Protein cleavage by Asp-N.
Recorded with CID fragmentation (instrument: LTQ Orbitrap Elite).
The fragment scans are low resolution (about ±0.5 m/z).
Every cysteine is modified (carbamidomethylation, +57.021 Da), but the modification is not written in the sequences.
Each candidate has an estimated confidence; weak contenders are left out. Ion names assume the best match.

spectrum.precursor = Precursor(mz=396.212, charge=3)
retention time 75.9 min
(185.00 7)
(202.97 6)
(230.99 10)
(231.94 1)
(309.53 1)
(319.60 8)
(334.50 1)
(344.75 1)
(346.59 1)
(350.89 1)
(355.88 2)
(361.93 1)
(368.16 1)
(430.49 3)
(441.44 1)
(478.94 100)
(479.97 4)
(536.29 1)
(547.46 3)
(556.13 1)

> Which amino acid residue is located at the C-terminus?
Glycine, written G.

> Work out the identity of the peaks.
478.94 y8^2 | 230.99 b2 | 319.60 y8^3 | 202.97 a2 | 430.49 y7^2 | 547.46 b9-H2O^2

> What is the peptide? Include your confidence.
DDPLKWRSLG (prob. 0.99)

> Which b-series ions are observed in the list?
b2.